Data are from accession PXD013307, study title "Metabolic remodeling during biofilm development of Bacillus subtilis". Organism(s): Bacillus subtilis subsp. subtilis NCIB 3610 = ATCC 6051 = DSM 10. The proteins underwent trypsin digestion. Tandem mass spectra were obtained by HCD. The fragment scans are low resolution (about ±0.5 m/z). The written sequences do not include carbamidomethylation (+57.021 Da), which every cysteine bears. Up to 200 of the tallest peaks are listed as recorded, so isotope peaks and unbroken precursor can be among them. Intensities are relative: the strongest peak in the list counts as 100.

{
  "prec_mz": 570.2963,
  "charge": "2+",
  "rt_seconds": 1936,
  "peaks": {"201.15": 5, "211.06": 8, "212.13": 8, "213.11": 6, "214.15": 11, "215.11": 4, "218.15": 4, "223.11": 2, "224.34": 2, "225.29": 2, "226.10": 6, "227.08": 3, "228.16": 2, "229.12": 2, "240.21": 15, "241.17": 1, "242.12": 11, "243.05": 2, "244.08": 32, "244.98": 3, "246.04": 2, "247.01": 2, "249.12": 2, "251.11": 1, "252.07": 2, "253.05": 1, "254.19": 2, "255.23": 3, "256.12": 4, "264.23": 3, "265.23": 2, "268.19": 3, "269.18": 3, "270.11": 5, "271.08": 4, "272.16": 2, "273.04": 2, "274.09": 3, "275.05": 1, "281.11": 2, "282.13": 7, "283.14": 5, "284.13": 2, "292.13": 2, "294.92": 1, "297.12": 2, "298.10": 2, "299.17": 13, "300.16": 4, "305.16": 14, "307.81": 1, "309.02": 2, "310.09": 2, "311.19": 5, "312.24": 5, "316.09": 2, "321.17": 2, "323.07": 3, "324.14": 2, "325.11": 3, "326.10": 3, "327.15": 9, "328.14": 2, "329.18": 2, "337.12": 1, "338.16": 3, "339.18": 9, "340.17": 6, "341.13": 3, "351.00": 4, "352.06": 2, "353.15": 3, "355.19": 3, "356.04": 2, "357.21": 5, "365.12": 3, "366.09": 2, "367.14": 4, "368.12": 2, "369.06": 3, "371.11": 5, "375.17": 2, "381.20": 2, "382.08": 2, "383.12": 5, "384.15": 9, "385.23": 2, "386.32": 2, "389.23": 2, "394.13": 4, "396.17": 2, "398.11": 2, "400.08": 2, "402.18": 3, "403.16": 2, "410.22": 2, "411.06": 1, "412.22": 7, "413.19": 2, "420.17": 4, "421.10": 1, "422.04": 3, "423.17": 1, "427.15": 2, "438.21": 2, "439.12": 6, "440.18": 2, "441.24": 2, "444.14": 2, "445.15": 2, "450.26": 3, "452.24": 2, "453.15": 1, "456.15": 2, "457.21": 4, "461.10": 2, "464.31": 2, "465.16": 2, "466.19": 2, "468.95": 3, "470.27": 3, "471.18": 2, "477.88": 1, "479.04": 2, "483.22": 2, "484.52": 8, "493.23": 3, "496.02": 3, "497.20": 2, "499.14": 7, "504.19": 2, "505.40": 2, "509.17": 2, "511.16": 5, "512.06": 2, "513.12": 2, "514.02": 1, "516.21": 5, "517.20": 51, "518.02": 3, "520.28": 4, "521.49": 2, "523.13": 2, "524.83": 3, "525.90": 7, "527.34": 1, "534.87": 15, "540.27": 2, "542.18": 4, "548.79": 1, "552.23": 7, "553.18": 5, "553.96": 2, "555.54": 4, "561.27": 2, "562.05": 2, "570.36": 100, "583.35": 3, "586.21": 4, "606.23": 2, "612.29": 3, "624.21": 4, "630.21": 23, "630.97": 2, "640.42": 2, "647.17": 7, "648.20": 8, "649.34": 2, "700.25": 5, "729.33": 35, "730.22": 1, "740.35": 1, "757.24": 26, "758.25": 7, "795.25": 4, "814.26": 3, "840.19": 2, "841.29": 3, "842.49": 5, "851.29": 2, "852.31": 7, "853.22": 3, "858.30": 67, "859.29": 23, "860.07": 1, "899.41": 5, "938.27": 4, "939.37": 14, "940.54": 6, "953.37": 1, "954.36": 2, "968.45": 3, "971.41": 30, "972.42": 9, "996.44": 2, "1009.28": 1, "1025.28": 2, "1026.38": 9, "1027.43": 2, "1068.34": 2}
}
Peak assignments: 858.30: y7+, 971.41: y8+, 757.24: y6+, 859.29: y7+ iso1, 534.87: y9++, 972.42: y8+ iso1, 758.25: y6+ iso1, 412.22: a5+, 282.13: b3+, 439.12: y3+, 383.12: b4+, 586.21: y4+, 338.16: y2+
Proposed peptide: APITGNFTYR (confidence 99%)
Molecular formula: C52H78N14O15 | Monoisotopic mass: 1138.5771 Da | Mass error: +0.8 ppm | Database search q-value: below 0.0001 | Protein: Expansin-YoaJ (yoaJ, O34918) | Position in protein: 132-141 | Precursor neutral mass: 1138.578 Da